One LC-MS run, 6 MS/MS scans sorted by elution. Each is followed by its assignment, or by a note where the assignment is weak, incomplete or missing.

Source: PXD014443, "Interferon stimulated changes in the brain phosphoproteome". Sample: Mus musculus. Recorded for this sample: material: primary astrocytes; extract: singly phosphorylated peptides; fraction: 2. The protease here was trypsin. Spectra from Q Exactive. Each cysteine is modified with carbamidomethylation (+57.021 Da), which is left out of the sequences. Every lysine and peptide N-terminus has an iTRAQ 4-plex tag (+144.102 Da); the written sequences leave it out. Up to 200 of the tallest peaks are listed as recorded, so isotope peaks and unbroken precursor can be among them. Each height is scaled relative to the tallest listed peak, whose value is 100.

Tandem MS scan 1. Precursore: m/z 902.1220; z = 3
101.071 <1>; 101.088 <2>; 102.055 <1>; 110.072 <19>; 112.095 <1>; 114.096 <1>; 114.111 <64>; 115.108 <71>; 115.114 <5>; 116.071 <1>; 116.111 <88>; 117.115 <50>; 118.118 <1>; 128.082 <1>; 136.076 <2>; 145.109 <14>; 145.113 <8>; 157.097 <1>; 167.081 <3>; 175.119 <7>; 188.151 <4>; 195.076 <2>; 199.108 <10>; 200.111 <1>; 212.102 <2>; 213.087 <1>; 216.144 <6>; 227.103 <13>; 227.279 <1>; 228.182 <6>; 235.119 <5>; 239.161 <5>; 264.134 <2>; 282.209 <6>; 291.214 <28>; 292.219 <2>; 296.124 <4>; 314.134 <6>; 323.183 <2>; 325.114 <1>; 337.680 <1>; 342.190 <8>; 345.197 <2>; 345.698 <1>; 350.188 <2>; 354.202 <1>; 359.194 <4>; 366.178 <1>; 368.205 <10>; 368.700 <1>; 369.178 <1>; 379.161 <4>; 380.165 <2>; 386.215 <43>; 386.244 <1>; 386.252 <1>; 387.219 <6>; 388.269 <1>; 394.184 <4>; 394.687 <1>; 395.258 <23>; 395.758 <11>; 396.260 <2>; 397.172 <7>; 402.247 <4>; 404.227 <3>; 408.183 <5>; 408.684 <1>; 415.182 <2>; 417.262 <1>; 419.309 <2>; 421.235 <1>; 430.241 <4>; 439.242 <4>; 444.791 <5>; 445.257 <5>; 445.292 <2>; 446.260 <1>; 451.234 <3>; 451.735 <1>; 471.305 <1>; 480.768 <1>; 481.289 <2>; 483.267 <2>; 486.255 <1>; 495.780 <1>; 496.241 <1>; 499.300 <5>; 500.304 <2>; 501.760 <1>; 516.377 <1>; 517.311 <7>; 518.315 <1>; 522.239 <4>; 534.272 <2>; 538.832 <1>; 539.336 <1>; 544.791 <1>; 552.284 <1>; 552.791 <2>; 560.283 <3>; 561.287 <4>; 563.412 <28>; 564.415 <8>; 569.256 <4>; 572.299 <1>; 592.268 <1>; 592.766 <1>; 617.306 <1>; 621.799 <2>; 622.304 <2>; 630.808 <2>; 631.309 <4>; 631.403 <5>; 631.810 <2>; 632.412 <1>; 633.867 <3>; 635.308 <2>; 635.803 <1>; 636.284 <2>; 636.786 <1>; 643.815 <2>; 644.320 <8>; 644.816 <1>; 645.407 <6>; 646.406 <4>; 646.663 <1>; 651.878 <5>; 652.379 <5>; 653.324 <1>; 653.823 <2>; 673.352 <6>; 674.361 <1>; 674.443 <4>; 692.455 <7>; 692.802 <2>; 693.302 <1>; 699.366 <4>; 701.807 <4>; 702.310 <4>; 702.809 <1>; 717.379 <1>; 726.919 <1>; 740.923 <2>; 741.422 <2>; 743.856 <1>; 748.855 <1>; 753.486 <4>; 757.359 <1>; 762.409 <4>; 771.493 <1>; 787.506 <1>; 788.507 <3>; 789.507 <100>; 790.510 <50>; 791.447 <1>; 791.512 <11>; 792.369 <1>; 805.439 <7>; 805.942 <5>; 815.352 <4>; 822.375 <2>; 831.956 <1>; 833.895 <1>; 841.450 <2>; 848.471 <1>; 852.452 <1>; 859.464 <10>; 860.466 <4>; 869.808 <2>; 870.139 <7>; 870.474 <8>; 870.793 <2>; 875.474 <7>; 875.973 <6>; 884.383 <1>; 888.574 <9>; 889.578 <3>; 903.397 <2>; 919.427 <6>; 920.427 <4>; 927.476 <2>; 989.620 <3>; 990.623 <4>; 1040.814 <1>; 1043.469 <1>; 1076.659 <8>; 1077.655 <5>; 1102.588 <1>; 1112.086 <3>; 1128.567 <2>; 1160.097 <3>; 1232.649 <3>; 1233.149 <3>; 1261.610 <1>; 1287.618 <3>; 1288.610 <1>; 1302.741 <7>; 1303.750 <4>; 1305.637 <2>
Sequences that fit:
* ATS(ph)PPHLDGTSNPESTVPEKK, strong, 95%
Precursor error: -1.5 ppm
Explained intensity: 71%
Organism: Mus musculus
Interpreted peaks: 102.055 Imm-E, 110.072 Imm-H, 114.111 reporter ion, 115.108 reporter ion, 115.114 reporter ion, 116.111 reporter ion, 117.115 reporter ion, 118.118 reporter ion isotope, 145.109 tag ion, 188.151 a1, 199.108 PE-CO internal, 200.111 PE-CO internal isotope, 212.102 NP internal, 216.144 b1, 227.103 PE internal, 235.119 PH internal, 282.209 y2 2+, 291.214 y1, 292.219 y1 isotope, 296.124 PES-H2O internal, 314.134 PES internal, 359.194 b6-H3PO4 2+, 366.178 HLD internal, 386.215 b3-H3PO4, 386.252 y4-H2O 2+, 387.219 b3-H3PO4 isotope, 395.258 y4 2+, 395.758 y4 2+ isotope, 396.260 y4 2+ 2nd isotope, 402.247 EK internal, 408.183 b6 2+, 408.684 b6 2+ isotope, 415.182 PEST internal, 444.791 y5 2+, 445.257 PPHL internal, 445.292 y5 2+ isotope, 446.260 PPHL internal isotope, 481.289 PEK-H2O internal, 483.267 b4-H3PO4, 499.300 PEK internal, 500.304 PEK internal isotope, 501.760 b9-H3PO4 2+, 522.239 b8 2+, 538.832 y7 2+, 539.336 y7 2+ isotope, 552.284 b10-H3PO4 2+, 552.791 b10-H3PO4 2+ isotope, 560.283 PPHLD internal, 563.412 y2, 564.415 y2 isotope, 592.268 b10-H2O 2+, 592.766 b10-H2O 2+ isotope, 617.306 PPHLDG internal, 651.878 y9 2+, 652.379 y9 2+ isotope, 674.443 y3-H2O, 692.455 y3, 692.802 b12-H2O 2+, 693.302 b12-H2O 2+ isotope, 701.807 b12 2+, 702.310 b12 2+ isotope, 702.809 b12 2+ 2nd isotope, 717.379 b6-H3PO4, 771.493 y4-H2O, 789.507 y4, 790.510 y4 isotope, 791.512 y4 2nd isotope, 815.352 b6, 888.574 y5, 889.578 y5 isotope, 989.620 y6, 990.623 y6 isotope, 1043.469 b8, 1076.659 y7, 1077.655 y7 isotope, 1102.588 y18-NH3 2+, 1302.741 y9, 1303.750 y9 isotope

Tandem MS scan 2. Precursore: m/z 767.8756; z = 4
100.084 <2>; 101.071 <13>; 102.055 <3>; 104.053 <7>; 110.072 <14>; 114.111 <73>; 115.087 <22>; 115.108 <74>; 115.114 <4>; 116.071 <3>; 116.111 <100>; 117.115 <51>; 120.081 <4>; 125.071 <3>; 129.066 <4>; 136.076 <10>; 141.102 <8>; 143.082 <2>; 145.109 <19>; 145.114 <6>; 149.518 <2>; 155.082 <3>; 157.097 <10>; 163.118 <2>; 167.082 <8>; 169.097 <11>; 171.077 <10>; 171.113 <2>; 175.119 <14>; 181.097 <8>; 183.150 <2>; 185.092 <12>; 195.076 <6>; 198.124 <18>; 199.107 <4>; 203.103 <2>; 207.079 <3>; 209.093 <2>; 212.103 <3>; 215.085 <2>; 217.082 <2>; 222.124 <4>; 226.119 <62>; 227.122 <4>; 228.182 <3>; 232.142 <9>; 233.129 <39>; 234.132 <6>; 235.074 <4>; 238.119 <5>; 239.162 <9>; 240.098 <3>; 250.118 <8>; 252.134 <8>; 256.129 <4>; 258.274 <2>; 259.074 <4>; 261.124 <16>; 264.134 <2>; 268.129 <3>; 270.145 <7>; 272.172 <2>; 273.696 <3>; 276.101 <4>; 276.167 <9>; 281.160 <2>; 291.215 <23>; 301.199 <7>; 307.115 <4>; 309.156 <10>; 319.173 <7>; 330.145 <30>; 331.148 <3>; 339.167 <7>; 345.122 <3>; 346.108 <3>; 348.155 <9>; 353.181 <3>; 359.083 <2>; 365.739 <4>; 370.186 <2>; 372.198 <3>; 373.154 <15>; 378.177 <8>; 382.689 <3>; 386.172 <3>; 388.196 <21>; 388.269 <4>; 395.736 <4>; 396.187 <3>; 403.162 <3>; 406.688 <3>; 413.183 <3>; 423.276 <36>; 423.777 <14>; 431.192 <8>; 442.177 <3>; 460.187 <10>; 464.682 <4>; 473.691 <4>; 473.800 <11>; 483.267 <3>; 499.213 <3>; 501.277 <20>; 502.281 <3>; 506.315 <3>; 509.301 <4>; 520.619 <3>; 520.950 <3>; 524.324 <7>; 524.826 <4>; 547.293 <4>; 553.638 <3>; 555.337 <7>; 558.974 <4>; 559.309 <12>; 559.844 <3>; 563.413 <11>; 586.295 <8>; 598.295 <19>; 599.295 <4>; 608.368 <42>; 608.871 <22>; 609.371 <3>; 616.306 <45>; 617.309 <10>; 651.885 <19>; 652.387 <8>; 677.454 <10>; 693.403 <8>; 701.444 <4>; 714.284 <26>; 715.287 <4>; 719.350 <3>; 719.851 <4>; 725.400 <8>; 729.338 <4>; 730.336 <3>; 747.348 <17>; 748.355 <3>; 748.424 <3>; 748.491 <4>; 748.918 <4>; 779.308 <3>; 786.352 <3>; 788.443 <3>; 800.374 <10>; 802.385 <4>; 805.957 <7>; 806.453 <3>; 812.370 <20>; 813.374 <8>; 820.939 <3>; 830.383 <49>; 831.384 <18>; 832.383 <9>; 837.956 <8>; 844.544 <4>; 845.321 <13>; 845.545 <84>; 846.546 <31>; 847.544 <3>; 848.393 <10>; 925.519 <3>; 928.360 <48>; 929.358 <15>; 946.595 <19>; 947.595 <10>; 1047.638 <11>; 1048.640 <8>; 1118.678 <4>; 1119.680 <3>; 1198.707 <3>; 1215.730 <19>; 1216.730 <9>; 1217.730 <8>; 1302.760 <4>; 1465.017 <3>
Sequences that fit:
* SSS(ph)LDMTPYSTPQM(ox)SPATTPANKK, strong, 90%
* SS(ph)SLDMTPYSTPQM(ox)SPATTPANKK, very weak, 5%
Precursor error: +4.0 ppm
Explained intensity: 74%
Organism: Mus musculus
Interpreted peaks, assuming the first: 101.071 Imm-Q, 104.053 Imm-M, 114.111 reporter ion, 115.108 reporter ion, 115.114 reporter ion, 116.111 reporter ion, 117.115 reporter ion, 136.076 Imm-Y, 141.102 PA-CO internal, 145.109 tag ion, 157.097 SP-CO internal, 167.082 SP-H2O internal, 169.097 PA internal, 171.113 TP-CO internal, 181.097 TP-H2O internal, 185.092 SP internal, 198.124 PQ-CO internal, 199.107 TP internal, 203.103 TT internal, 207.079 M(ox)S-CO internal, 226.119 PQ internal, 227.122 PQ internal isotope, 232.142 b1, 233.129 PY-CO internal, 234.132 PY-CO internal isotope, 235.074 M(ox)S internal, 238.119 SPA-H2O internal, 252.134 PAT-H2O internal, 256.129 SPA internal, 261.124 PY internal, 270.145 PAT internal, 273.696 y2-NH3 2+, 276.101 QM(ox) internal, 291.215 y1, 319.173 b2, 330.145 PYS-H2O internal, 331.148 PYS-H2O internal isotope, 348.155 PYS internal, 373.154 PQM(ox) internal, 388.196 b3-H3PO4, 403.162 M(ox)SPA internal, 423.276 y5 2+, 423.777 y5 2+ isotope, 460.187 PQM(ox)S internal, 473.800 y6 2+, 501.277 b4-H3PO4, 502.281 b4-H3PO4 isotope, 524.324 y7 2+, 524.826 y7 2+ isotope, 555.337 PANK internal, 558.974 y13 3+, 559.844 y8 2+, 563.413 y2, 608.368 y9 2+, 608.871 y9 2+ isotope, 609.371 y9 2+ 2nd isotope, 616.306 b5-H3PO4, 617.309 b5-H3PO4 isotope, 651.885 y10 2+, 652.387 y10 2+ isotope, 677.454 y3, 693.403 y11-CH4SO 2+, 714.284 b5, 715.287 b5 isotope, 725.400 y11 2+, 747.348 b6-H3PO4, 748.355 b6-H3PO4 isotope, 748.491 y4, 805.957 y13-CH4SO 2+, 806.453 y13-CH4SO 2+ isotope, 837.956 y13 2+, 845.321 b6, 845.545 y5, 846.546 y5 isotope, 847.544 y5 2nd isotope, 848.393 b7-H3PO4, 928.360 b7-H2O, 929.358 b7-H2O isotope, 946.595 y6, 947.595 y6 isotope, 1047.638 y7, 1048.640 y7 isotope, 1118.678 y8, 1119.680 y8 isotope, 1198.707 y9-NH3, 1215.730 y9, 1216.730 y9 isotope, 1217.730 y9 2nd isotope, 1302.760 y10

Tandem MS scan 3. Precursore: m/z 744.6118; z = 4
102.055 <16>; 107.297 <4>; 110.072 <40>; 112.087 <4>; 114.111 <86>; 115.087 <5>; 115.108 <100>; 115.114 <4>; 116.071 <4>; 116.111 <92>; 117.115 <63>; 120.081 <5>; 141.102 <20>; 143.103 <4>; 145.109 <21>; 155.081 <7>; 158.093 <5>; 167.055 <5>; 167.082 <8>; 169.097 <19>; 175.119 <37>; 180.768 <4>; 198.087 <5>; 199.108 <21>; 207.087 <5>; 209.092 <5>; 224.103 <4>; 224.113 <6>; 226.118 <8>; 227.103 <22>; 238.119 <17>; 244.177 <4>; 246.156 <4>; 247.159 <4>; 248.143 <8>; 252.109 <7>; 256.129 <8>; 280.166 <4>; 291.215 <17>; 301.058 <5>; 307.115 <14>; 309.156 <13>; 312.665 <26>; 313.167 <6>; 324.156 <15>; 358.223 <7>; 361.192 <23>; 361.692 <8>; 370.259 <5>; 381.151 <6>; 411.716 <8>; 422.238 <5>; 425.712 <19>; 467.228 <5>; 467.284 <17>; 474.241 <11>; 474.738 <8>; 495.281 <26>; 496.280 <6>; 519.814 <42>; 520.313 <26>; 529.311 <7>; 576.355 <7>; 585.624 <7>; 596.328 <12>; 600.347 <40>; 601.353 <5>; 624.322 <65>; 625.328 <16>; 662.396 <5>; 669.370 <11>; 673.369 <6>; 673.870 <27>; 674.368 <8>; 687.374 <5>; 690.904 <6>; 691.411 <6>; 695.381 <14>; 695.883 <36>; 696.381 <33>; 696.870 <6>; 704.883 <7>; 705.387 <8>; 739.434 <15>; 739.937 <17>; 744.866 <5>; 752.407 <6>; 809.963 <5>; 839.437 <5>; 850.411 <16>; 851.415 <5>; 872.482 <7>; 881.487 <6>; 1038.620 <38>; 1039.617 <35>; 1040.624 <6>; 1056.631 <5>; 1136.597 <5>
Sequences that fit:
* VNHEPEPASGAS(ph)PGATIPKS(ph)PSQLR, moderate, 80%
* VNHEPEPAS(ph)GASPGATIPKS(ph)PSQLR, very weak, 20%
Organism: Mus musculus
Interpreted peaks, assuming the first: 102.055 Imm-E, 110.072 Imm-H, 112.087 Imm-R-NH3, 114.111 reporter ion, 115.108 reporter ion, 115.114 reporter ion, 116.111 reporter ion, 117.115 reporter ion, 141.102 PA-CO internal, 145.109 tag ion, 155.081 PG internal, 158.093 y1-NH3, 169.097 PA internal, 175.119 y1, 199.108 EP-CO internal, 209.092 EP-H2O internal, 224.113 NH-CO internal, 226.118 PGA internal, 227.103 EP internal, 238.119 PAS-H2O internal, 244.177 b1, 248.143 b3 2+, 252.109 NH internal, 256.129 PAS internal, 312.665 b4 2+, 313.167 b4 2+ isotope, 324.156 PEP internal, 358.223 b2, 361.192 b5 2+, 361.692 b5 2+ isotope, 370.259 PK internal, 381.151 NHE internal, 425.712 b6 2+, 467.284 a3, 474.241 b7 2+, 495.281 b3, 496.280 b3 isotope, 519.814 y8-H3PO4 2+, 520.313 y8-H3PO4 2+ isotope, 576.355 y9-H3PO4 2+, 596.328 a4, 600.347 y5, 601.353 y5 isotope, 624.322 b4, 625.328 b4 isotope, 662.396 y11-H3PO4 2+, 669.370 y6-H3PO4, 690.904 y12-H3PO4 2+, 691.411 y12-H3PO4 2+ isotope, 739.434 y13-H3PO4 2+, 739.937 y13-H3PO4 2+ isotope, 850.411 b6, 851.415 b6 isotope, 1038.620 y8-H3PO4, 1039.617 y8-H3PO4 isotope, 1040.624 y8-H3PO4 2nd isotope, 1136.597 y8

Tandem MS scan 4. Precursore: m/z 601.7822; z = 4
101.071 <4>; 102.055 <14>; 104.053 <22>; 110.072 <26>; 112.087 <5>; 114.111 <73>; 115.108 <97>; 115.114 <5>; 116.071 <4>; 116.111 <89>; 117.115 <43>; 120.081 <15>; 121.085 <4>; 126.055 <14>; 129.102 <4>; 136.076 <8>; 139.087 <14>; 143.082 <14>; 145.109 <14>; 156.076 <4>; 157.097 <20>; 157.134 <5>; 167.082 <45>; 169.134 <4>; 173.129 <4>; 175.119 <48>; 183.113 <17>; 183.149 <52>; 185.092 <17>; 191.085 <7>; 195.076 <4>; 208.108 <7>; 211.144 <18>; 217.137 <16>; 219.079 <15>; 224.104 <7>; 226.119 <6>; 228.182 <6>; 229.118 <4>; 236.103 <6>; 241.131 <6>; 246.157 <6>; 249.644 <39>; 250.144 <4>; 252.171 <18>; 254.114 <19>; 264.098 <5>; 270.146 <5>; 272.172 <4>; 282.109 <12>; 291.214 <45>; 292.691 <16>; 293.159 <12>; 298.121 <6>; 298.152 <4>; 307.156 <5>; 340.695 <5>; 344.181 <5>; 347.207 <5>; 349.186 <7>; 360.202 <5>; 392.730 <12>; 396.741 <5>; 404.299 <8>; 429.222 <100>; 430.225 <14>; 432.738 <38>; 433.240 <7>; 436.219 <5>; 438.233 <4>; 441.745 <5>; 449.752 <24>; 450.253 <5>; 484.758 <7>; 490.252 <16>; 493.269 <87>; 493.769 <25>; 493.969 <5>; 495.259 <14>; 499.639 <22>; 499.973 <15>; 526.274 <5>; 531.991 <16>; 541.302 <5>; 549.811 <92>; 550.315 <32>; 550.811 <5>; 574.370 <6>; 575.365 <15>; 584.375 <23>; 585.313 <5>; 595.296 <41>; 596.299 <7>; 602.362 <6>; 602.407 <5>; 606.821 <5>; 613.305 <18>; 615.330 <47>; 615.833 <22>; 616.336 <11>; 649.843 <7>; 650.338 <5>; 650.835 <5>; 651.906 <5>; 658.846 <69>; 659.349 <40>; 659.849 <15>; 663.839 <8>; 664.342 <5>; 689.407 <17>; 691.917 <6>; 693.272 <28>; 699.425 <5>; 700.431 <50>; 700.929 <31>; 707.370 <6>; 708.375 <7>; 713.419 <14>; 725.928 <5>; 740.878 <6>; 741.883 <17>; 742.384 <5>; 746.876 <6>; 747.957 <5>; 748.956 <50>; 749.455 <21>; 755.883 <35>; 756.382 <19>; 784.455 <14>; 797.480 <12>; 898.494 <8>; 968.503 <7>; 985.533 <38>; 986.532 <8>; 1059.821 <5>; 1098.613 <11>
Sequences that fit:
* TNS(ph)PSIS(ph)PSMLSNAEHKR, strong, 95%
Precursor error: +4.1 ppm
Explained intensity: 58%
Organism: Mus musculus
Interpreted peaks: 102.055 Imm-E, 104.053 Imm-M, 110.072 Imm-H, 112.087 Imm-R-NH3, 114.111 reporter ion, 115.108 reporter ion, 115.114 reporter ion, 116.111 reporter ion, 117.115 reporter ion, 145.109 tag ion, 157.097 PS-CO internal, 167.082 PS-H2O internal, 175.119 y1, 185.092 PS internal, 191.085 SM-CO internal, 219.079 SM internal, 246.157 b1, 292.691 y3 2+, 360.202 b2, 392.730 y5 2+, 429.222 b3-H3PO4, 430.225 b3-H3PO4 isotope, 449.752 y6 2+, 450.253 y6 2+ isotope, 484.758 y7-NH3 2+, 493.269 y7 2+, 493.769 y7 2+ isotope, 526.274 b4-H3PO4, 541.302 y8-NH3 2+, 549.811 y8 2+, 550.315 y8 2+ isotope, 550.811 y8 2+ 2nd isotope, 584.375 y3, 606.821 y9-NH3 2+, 613.305 b5-H3PO4, 615.330 y9 2+, 615.833 y9 2+ isotope, 616.336 y9 2+ 2nd isotope, 649.843 y10-H2O 2+, 658.846 y10 2+, 659.349 y10 2+ isotope, 659.849 y10 2+ 2nd isotope, 693.272 b5-H2O, 707.370 y11 2+, 713.419 y4, 741.883 y12-H3PO4 2+, 742.384 y12-H3PO4 2+ isotope, 784.455 y5, 898.494 y6, 968.503 y7-NH3, 985.533 y7, 986.532 y7 isotope, 1098.613 y8

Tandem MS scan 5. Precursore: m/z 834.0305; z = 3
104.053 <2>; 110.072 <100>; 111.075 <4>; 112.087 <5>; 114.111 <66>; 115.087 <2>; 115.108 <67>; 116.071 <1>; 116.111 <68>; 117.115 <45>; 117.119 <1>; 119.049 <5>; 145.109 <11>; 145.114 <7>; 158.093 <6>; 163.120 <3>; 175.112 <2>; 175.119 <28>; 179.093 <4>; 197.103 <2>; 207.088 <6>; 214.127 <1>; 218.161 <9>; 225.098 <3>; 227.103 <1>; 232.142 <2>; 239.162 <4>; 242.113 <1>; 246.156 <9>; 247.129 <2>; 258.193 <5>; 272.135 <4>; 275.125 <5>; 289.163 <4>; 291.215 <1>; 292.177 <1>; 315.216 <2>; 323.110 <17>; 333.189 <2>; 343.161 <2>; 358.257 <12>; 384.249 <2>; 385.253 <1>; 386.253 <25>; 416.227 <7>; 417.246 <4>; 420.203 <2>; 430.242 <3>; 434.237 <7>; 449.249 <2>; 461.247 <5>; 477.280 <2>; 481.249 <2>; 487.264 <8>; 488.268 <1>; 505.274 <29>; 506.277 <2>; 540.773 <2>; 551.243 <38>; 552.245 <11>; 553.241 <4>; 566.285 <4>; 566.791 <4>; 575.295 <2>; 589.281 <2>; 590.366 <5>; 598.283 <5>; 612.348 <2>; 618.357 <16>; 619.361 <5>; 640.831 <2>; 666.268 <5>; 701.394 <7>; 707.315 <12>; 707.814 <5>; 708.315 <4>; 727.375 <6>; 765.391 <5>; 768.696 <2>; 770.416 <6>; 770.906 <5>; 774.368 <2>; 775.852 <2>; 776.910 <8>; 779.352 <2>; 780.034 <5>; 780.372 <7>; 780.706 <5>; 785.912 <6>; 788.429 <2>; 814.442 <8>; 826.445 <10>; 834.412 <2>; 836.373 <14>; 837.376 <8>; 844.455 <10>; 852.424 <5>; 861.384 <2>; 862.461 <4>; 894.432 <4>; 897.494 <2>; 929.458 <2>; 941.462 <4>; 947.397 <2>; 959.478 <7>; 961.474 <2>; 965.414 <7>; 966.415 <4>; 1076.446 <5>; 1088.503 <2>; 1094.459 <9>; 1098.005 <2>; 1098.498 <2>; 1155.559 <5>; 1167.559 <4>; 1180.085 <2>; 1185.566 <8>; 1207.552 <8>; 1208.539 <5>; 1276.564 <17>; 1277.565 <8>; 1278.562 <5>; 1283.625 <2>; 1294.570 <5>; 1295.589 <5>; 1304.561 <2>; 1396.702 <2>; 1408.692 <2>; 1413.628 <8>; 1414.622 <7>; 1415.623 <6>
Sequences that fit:
* TSTAIM(ox)SHHS(ph)LEEGLDMMNR, very strong, 99%
Precursor error: -0.7 ppm
Explained intensity: 72%
Organism: Mus musculus
Interpreted peaks: 104.053 Imm-M, 110.072 Imm-H, 111.075 Imm-H isotope, 112.087 Imm-R-NH3, 114.111 reporter ion, 115.108 reporter ion, 116.111 reporter ion, 117.115 reporter ion, 117.119 reporter ion, 145.109 tag ion, 158.093 y1-NH3, 175.119 y1, 197.103 SH-CO internal, 207.088 SH-H2O internal, 218.161 a1, 225.098 SH internal, 246.156 b1, 247.129 HH-CO internal, 272.135 y2-NH3, 275.125 HH internal, 289.163 y2, 333.189 b2, 416.227 b3-H2O, 420.203 y3, 434.237 b3, 477.280 a4, 487.264 b4-H2O, 488.268 b4-H2O isotope, 505.274 b4, 506.277 b4 isotope, 551.243 y4, 552.245 y4 isotope, 590.366 a5, 598.283 b10-H3PO4 2+, 618.357 b5, 619.361 b5 isotope, 666.268 y5, 701.394 b6-CH4SO, 707.315 y12-H3PO4 2+, 707.814 y12-H3PO4 2+ isotope, 708.315 y12-H3PO4 2+ 2nd isotope, 765.391 b6, 775.852 y13-H3PO4 2+, 779.352 y6, 788.429 b7-CH4SO, 836.373 y7, 837.376 y7 isotope, 852.424 b7, 947.397 y8-H2O, 965.414 y8, 966.415 y8 isotope, 1076.446 y9-H2O, 1094.459 y9, 1207.552 y10, 1276.564 y11-H3PO4, 1277.565 y11-H3PO4 isotope, 1278.562 y11-H3PO4 2nd isotope, 1413.628 y12-H3PO4, 1414.622 y12-H3PO4 isotope, 1415.623 y12-H3PO4 2nd isotope

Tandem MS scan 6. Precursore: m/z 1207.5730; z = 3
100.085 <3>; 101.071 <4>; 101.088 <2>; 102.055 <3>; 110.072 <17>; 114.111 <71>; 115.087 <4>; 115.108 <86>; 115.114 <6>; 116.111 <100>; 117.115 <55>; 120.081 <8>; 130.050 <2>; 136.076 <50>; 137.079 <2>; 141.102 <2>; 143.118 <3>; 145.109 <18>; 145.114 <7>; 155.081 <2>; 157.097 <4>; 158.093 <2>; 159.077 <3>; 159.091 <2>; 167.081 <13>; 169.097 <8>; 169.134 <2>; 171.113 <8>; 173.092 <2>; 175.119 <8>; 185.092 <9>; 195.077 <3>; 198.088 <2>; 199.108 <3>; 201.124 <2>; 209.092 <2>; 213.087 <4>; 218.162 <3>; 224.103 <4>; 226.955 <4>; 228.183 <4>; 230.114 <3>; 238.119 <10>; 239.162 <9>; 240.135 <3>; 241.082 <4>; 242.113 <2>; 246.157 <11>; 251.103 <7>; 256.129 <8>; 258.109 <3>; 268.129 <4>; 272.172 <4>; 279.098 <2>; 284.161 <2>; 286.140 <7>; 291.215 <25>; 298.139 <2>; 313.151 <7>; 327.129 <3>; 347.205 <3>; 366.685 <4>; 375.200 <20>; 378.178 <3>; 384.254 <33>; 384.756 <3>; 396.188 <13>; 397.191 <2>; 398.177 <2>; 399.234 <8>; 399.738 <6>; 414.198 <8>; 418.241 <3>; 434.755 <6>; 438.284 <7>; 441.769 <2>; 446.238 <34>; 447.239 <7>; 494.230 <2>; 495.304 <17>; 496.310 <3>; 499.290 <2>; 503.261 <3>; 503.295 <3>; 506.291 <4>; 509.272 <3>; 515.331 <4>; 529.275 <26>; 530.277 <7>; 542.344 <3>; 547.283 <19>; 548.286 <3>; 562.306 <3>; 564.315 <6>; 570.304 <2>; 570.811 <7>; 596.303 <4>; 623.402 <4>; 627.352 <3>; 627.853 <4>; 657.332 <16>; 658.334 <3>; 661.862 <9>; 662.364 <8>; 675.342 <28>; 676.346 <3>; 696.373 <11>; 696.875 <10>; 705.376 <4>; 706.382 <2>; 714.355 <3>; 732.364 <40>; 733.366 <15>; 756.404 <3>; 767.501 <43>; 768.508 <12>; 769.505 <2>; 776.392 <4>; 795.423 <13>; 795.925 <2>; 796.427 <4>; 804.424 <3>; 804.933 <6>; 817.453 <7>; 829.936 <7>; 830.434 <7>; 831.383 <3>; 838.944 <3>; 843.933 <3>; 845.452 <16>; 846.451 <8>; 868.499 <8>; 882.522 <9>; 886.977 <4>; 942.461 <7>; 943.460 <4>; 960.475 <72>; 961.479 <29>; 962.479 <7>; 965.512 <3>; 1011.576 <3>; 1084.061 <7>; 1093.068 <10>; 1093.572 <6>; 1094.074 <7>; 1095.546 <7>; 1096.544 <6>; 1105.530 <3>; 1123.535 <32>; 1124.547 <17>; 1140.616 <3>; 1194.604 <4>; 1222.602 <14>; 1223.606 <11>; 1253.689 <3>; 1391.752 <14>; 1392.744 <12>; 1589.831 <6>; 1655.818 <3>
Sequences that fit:
* TEATQGLDYVPSAGTIS(ph)PTSS(ph)LEEDKGFK, weak, 45%
* TEATQGLDYVPS(ph)AGTISPTSS(ph)LEEDKGFK, very weak, 20%
* TEATQGLDYVPSAGT(ph)ISPTSS(ph)LEEDKGFK, very weak, 10%
* TEATQGLDYVPSAGTIS(ph)PTS(ph)SLEEDKGFK, very weak, 5%
* anything else, very weak, 20%
Organism: Mus musculus
Interpreted peaks, assuming the first: 101.071 Imm-Q, 102.055 Imm-E, 114.111 reporter ion, 115.108 reporter ion, 115.114 reporter ion, 116.111 reporter ion, 117.115 reporter ion, 120.081 Imm-F, 136.076 Imm-Y, 137.079 Imm-Y isotope, 143.118 GL-CO internal, 145.109 tag ion, 155.081 AT-H2O internal, 157.097 PS-CO internal, 159.077 SA internal, 167.081 PS-H2O internal, 171.113 GL internal, 173.092 AT internal, 185.092 PS internal, 199.108 PT internal, 218.162 a1, 230.114 TQ internal, 238.119 PSA-H2O internal, 246.157 b1, 251.103 DY-CO internal, 256.129 PSA internal, 279.098 DY internal, 284.161 VPS internal, 286.140 GLD internal, 291.215 y1, 313.151 PSAG internal, 347.205 a2, 375.200 b2, 384.254 y4 2+, 384.756 y4 2+ isotope, 414.198 QGLD internal, 418.241 a3, 438.284 y2, 441.769 y5 2+, 446.238 b3, 447.239 b3 isotope, 495.304 y3, 496.310 y3 isotope, 506.291 y6 2+, 529.275 b4-H2O, 530.277 b4-H2O isotope, 547.283 b4, 548.286 b4 isotope, 570.811 y7 2+, 627.352 y8 2+, 627.853 y8 2+ isotope, 657.332 b5-H2O, 658.334 b5-H2O isotope, 661.862 y9-H3PO4 2+, 662.364 y9-H3PO4 2+ isotope, 675.342 b5, 676.346 b5 isotope, 705.376 y10-H3PO4 2+, 714.355 b6-H2O, 732.364 b6, 733.366 b6 isotope, 767.501 y4, 768.508 y4 isotope, 769.505 y4 2nd isotope, 804.424 y12-H3PO4 2+, 817.453 a7, 845.452 b7, 846.451 b7 isotope, 882.522 y5, 942.461 b8-H2O, 943.460 b8-H2O isotope, 960.475 b8, 961.479 b8 isotope, 962.479 b8 2nd isotope, 1011.576 y6, 1095.546 a9, 1096.544 a9 isotope, 1105.530 b9-H2O, 1123.535 b9, 1124.547 b9 isotope, 1140.616 y7, 1194.604 a10, 1222.602 b10, 1223.606 b10 isotope, 1253.689 y8